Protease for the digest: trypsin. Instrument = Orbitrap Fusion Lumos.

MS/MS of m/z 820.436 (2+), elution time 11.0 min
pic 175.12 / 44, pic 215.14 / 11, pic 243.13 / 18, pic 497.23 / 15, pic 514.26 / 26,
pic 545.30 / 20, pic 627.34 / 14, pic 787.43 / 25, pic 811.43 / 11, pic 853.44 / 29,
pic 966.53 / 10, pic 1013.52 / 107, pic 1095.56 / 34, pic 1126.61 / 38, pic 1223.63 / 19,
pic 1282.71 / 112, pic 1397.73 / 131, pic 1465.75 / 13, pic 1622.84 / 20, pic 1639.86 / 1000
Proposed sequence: IEDRLPELEQLER
Conf.: high
Competing matches: none close
Modified residues: none | Calculated mass: 1638.8577 Da | Matched intensity: 99% | Order not shown by the fragments: I1-E2, P6-E7, L11-E12
Interpreted peaks:
m/z 175.12: y1
m/z 545.30: y4
m/z 787.43: y6
m/z 1013.52: y8
m/z 1126.61: y9
m/z 1282.71: y10
m/z 1397.73: y11
m/z 243.13: b2
m/z 514.26: b4
m/z 627.34: b5
m/z 853.44: b7
m/z 966.53: b8
m/z 1095.56: b9
m/z 1223.63: b10
m/z 1465.75: b12
m/z 497.23: b4-NH3
m/z 215.14: a2
m/z 811.43: parent-H2O++
m/z 1639.86: parent